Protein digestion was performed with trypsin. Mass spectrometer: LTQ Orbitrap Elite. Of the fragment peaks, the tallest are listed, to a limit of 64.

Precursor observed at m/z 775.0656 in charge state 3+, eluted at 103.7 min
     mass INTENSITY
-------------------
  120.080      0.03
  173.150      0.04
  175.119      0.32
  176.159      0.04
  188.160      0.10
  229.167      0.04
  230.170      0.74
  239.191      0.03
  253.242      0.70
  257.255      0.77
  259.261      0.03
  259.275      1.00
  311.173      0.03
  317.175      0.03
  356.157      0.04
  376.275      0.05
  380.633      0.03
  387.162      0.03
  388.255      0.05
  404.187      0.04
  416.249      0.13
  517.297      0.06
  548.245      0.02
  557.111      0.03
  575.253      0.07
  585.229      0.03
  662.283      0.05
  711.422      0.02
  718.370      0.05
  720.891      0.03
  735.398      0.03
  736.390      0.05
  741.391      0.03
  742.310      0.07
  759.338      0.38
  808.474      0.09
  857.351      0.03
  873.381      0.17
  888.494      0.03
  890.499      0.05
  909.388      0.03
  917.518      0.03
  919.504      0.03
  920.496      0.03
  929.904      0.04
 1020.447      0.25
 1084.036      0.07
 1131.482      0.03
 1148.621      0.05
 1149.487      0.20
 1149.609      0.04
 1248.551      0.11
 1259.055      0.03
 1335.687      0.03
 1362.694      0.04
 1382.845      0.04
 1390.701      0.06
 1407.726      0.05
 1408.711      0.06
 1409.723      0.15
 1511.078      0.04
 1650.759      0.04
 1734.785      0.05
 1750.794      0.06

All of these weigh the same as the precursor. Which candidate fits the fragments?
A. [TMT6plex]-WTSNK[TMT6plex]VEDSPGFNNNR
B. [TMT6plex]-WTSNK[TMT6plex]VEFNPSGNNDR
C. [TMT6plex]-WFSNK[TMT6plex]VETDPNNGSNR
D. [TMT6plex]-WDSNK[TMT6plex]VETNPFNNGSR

B ([TMT6plex]-WTSNK[TMT6plex]VEFNPSGNNDR). Matches (b and y ions) = 8 for A, 12 for B, 3 for C and 2 for D.

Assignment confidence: 99%
Fragment matches:
120.08: immonium F
175.12: y1
230.17: whole tag
356.16: int NPSG
387.16: y3-NH3
388.26: a1
404.19: y3
416.25: b1
517.30: b2
575.25: y5
585.23: int PSGNND
662.28: y6
718.37: b4
742.31: y7-NH3
759.34: y7
873.38: y8
1020.45: y9
1131.48: y10-H2O
1149.49: y10
1248.55: y11